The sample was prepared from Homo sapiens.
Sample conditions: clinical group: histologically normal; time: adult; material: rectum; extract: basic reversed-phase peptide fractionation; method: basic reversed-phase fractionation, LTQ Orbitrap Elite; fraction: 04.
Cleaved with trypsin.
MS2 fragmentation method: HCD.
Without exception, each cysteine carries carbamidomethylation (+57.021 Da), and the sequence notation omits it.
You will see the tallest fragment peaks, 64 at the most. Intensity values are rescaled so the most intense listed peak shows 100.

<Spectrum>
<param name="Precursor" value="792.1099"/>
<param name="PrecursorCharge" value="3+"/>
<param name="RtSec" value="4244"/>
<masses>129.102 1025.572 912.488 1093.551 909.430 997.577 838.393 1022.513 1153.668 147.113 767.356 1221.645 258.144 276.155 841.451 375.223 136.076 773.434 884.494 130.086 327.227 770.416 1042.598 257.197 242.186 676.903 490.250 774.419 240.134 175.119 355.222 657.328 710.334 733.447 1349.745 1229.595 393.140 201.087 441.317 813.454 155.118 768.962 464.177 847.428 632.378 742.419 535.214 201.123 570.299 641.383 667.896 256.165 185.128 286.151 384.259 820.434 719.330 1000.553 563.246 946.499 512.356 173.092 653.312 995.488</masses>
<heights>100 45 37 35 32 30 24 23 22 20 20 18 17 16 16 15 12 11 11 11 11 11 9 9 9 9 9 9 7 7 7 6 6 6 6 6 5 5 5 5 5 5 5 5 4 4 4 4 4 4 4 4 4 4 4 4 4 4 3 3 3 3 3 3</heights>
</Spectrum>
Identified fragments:
- 147.113: y1
- 276.155: y2
- 375.223: y3
- 490.250: y4
- 653.312: y5
- 710.334: y6
- 767.356: y7
- 838.393: y8
- 909.430: y9
- 1022.513: y10
- 1093.551: y11
- 1221.645: y12
- 1349.745: y13
- 286.151: b2
- 570.299: b5
- 657.328: b6
- 770.416: b7
- 841.451: b8
- 912.488: b9
- 1025.572: b10
- 1153.668: b11
- 641.383: b12^2
- 676.903: b13^2
- 733.447: b14^2
- 768.962: b15^2
- 1000.553: b20^2
- 129.102: y1-H2O
- 130.086: y1-NH3
- 258.144: y2-H2O
- 632.378: b12-H2O^2
- 667.896: b13-H2O^2
- 742.419: a7
- 813.454: a8
- 884.494: a9
- 997.577: a10
- 185.128: internal LA
- 201.123: internal LS
- 242.186: internal LK
- 256.165: internal LAA
- 257.197: internal KK
- 384.259: internal AALK
- 393.140: internal GGYD
- 441.317: internal ALKK
- 136.076: immonium Y
Suggested sequence: ERNGLSLAALKKALAAGGYDVEK
Probability correct: 98%
Modifications: none
Monoisotopic mass: 2373.3016 Da
Matched intensity: 85%
From protein: Histone H1.5 (H1-5, P16401)
Residues: 56-78
Precursor neutral mass: 2373.308 Da